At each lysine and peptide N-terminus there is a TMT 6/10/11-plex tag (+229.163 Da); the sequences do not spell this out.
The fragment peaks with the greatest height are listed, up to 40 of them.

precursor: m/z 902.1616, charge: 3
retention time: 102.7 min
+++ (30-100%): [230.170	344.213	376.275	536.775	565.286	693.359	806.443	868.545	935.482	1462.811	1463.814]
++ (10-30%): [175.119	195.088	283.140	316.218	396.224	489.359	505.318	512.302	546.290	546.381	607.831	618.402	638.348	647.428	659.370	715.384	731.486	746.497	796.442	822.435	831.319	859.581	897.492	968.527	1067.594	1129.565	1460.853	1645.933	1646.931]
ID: MNAFLEHGIPANLVATHIVNASR
How sure: 0.90
Elemental formula: C117[13C]4H195N34[15N]O33S; Theoretical neutral mass: 2703.4482 Da; Mass error: +5.5 ppm; Explained intensity: 56%; Cleavages seen: 12 of 22; Protein's organism: Drosophila melanogaster; Neutral mass: 2703.463 Da
Peak identities:
m/z 230.170: intact tag
m/z 935.482: b6
m/z 565.286: b8++
m/z 1463.814: y14 13C
m/z 693.359: b4
m/z 1462.811: y14
m/z 536.775: b7++
m/z 806.443: b5
m/z 968.527: y9
m/z 546.290: b3
m/z 283.140: int. PAN
m/z 1067.594: y10
m/z 1129.565: b8
m/z 175.119: y1
m/z 396.224: int. IPAN
m/z 796.442: y7
m/z 897.492: y8

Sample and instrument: Sampled organism(s): Drosophila melanogaster. Cleavage enzyme: trypsin. Mass spectrometer: Orbitrap Fusion. Fragmentation method: HCD.